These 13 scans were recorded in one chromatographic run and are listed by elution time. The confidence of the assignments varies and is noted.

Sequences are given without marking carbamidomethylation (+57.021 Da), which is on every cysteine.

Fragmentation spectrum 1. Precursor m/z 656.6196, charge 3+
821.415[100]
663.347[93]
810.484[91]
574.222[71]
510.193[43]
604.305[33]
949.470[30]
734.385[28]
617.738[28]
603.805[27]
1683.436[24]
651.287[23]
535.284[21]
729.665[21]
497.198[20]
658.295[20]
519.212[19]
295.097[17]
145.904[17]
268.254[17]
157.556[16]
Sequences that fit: no peptide assigned

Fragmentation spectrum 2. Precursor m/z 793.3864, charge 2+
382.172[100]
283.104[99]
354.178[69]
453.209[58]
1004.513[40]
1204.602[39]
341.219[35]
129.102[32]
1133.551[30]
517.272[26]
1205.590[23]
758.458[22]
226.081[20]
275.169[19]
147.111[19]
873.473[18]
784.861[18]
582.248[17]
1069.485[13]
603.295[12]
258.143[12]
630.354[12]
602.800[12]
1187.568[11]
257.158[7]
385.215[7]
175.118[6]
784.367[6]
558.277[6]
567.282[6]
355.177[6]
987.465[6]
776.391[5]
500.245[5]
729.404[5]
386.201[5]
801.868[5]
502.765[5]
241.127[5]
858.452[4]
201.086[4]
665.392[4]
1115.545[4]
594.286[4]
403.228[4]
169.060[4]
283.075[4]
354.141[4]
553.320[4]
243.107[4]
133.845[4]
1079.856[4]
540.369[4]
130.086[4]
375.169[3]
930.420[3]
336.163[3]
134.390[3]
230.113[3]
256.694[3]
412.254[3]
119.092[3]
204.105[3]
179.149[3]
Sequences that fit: no confident match

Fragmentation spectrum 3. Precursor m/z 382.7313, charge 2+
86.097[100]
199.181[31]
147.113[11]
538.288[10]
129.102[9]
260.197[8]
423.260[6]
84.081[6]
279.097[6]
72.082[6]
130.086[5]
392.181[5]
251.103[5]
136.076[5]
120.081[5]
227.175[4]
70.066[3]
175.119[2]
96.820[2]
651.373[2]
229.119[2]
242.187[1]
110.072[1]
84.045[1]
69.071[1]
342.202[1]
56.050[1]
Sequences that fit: not identified

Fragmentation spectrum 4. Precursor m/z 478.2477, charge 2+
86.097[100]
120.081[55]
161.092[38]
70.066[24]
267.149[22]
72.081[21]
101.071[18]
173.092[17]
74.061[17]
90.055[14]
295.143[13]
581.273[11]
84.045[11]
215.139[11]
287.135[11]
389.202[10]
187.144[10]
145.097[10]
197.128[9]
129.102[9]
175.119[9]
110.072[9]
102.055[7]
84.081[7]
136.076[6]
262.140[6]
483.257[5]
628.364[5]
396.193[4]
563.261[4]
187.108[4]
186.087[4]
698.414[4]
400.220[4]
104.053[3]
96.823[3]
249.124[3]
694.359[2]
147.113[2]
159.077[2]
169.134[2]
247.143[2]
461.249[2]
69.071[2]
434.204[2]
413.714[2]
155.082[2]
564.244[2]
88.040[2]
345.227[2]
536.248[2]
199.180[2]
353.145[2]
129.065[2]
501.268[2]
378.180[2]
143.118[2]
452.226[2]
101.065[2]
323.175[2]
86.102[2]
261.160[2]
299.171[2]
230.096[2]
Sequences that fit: unassigned

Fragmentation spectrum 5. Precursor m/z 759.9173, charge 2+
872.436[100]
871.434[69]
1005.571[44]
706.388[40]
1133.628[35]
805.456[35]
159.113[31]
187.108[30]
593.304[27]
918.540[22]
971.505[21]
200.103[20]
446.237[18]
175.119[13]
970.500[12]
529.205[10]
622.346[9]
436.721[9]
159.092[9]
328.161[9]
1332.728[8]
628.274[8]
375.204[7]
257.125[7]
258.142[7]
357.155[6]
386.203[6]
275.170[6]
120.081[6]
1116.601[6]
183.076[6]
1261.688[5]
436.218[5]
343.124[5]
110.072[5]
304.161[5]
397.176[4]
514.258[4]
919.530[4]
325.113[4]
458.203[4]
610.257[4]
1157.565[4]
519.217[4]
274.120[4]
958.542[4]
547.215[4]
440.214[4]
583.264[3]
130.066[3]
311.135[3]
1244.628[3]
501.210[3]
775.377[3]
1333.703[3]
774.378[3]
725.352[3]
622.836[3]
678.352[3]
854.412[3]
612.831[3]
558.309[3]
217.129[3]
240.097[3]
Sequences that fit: {"VTVDGEIVRNAAFK": 0.30}
Marked peaks:
872.436[100] ?
871.434[69] ?
1005.571[44] ?
706.388[40] y6
1133.628[35] ?
805.456[35] y7
159.113[31] ?
187.108[30] ?
593.304[27] ?
918.540[22] y8
971.505[21] ?
200.103[20] ?
446.237[18] ?
175.119[13] ?
970.500[12] ?
529.205[10] ?
622.346[9] ?
436.721[9] ?
159.092[9] ?
328.161[9] ?
1332.728[8] ?
628.274[8] ?
375.204[7] ?
257.125[7] ?
258.142[7] ?
357.155[6] ?
386.203[6] ?
275.170[6] ?
120.081[6] F immonium
1116.601[6] ?
183.076[6] ?
1261.688[5] ?
436.218[5] ?
343.124[5] ?
110.072[5] ?
304.161[5] ?
397.176[4] ?
514.258[4] ?
919.530[4] ?
325.113[4] ?
458.203[4] ?
610.257[4] ?
1157.565[4] ?
519.217[4] ?
274.120[4] ?
958.542[4] ?
547.215[4] ?
440.214[4] ?
583.264[3] b6-H2O
130.066[3] ?
311.135[3] ?
1244.628[3] ?
501.210[3] ?
775.377[3] ?
1333.703[3] ?
774.378[3] ?
725.352[3] ?
622.836[3] ?
678.352[3] b13-NH3 2+
854.412[3] ?
612.831[3] ?
558.309[3] ?
217.129[3] ?
240.097[3] ?
Probably co-isolated: GDTSWVPPEMIER (2+, m/z 758.86): y1 175.12, y2 304.16, b5 547.22, y6 774.38, y7 871.43, y8 970.50

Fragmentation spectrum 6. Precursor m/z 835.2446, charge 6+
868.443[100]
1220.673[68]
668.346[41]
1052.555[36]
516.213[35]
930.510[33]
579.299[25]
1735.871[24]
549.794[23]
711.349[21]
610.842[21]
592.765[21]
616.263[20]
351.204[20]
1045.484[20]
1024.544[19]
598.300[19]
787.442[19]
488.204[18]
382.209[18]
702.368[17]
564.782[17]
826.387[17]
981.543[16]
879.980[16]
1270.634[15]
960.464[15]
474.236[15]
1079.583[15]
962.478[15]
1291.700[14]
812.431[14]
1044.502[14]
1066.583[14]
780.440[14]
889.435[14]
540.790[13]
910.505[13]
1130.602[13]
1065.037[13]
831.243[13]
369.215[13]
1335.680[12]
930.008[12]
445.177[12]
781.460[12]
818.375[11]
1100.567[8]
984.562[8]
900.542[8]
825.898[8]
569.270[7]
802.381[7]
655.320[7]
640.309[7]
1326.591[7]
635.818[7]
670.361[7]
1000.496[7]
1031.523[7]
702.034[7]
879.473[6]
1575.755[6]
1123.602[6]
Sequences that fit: no peptide assigned

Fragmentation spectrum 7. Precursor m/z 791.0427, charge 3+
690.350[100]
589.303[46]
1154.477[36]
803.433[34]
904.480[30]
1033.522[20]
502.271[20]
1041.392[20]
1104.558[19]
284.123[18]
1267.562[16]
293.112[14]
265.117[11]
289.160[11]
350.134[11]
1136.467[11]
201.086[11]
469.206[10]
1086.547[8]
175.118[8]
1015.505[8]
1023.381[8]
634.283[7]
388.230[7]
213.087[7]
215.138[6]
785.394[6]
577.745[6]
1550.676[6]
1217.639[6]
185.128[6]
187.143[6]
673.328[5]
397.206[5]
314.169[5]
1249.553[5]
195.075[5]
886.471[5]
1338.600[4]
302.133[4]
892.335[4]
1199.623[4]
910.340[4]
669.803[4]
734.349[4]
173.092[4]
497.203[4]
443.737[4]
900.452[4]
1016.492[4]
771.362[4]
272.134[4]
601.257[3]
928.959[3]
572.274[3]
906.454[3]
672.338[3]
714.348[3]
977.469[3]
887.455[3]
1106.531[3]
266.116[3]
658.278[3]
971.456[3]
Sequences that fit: no peptide assigned

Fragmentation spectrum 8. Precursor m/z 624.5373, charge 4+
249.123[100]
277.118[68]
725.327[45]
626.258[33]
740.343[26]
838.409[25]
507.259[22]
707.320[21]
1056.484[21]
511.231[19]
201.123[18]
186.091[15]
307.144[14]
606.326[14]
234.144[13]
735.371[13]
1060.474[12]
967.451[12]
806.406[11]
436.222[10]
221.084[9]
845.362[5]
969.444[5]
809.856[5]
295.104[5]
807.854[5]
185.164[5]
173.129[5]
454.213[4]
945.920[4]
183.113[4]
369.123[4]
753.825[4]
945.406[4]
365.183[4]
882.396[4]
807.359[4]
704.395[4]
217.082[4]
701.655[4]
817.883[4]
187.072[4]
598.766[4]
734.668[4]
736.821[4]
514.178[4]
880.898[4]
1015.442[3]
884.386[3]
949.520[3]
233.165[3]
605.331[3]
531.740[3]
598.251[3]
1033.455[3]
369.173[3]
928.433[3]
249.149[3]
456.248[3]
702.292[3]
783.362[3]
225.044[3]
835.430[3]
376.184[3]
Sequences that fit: no confident match

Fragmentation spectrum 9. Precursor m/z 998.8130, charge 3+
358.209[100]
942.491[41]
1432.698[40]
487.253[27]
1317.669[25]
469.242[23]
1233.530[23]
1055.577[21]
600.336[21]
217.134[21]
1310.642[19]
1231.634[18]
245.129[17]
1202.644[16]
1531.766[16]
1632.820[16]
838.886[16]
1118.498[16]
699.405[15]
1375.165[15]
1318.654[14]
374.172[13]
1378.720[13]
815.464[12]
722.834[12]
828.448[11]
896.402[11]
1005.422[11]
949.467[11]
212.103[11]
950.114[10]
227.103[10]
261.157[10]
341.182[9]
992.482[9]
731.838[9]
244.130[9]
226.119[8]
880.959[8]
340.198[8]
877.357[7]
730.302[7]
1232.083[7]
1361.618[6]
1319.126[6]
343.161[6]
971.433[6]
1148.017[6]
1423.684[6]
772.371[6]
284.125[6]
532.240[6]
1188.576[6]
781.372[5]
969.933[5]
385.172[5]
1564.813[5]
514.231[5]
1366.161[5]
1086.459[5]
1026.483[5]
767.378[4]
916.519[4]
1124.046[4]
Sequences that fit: none found

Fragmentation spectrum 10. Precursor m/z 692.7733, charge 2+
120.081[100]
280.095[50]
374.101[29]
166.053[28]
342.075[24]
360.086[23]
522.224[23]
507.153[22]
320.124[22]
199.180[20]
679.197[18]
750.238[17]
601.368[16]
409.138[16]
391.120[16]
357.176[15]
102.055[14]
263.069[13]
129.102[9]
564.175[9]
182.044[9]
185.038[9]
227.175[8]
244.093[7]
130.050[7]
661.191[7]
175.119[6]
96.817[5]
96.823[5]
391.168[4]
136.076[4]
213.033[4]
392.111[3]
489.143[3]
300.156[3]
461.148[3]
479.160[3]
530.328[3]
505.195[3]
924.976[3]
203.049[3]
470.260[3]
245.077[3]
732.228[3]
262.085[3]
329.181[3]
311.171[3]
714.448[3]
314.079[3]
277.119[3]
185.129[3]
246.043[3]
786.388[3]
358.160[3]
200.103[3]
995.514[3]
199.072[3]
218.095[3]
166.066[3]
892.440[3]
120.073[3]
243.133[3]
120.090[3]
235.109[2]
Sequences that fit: unknown

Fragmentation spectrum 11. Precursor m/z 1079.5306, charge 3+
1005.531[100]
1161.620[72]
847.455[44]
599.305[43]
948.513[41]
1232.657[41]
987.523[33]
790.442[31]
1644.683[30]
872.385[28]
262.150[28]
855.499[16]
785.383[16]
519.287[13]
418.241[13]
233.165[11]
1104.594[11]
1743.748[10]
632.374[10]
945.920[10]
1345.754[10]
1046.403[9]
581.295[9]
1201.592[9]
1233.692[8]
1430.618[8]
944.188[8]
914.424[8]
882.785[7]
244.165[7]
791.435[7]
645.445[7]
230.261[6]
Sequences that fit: no confident match

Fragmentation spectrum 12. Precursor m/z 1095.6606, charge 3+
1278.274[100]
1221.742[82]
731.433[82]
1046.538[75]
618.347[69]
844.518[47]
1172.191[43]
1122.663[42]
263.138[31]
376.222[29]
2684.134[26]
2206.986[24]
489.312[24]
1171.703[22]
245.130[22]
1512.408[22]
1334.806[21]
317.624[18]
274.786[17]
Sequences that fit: unassigned

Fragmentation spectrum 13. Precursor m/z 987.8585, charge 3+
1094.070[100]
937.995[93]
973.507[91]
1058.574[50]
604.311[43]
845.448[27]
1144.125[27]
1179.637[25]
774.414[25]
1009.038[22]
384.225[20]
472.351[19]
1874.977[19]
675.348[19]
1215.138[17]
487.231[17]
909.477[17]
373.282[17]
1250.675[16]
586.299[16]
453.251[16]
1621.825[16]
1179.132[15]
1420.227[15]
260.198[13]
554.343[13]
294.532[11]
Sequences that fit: no reliable match
Part of the spectrum fits: FGVSAAAAVAVAAGPVEAAEEKTEFDVILK (3+, m/z 987.52): y2 260.20, y3 373.28, y4 472.35, b7 604.31, b8 675.35, b9 774.41, b10 845.45, y14 1621.83, y17 1874.98

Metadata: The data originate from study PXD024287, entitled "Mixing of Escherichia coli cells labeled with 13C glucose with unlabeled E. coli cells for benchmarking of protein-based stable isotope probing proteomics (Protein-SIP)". The sample analysed here came from Escherichia coli. Benchmark for protein-based stable isotope probing (Protein-SIP) algorithms. Escherichia coli was grown to near-complete labeling on M9 glucose in which 1% or 10% of the glucose was single-carbon (13C2) or fully labeled (13C1-6) 13C glucose, in triplicate cultures. Labeled cells were then mixed with unlabeled cells at fixed ratios (50% to 99% unlabeled) to test quantification of partial labeling. Peptides were generated by digestion with trypsin. Peptides were fragmented with HCD and the spectra were recorded on Q Exactive Plus.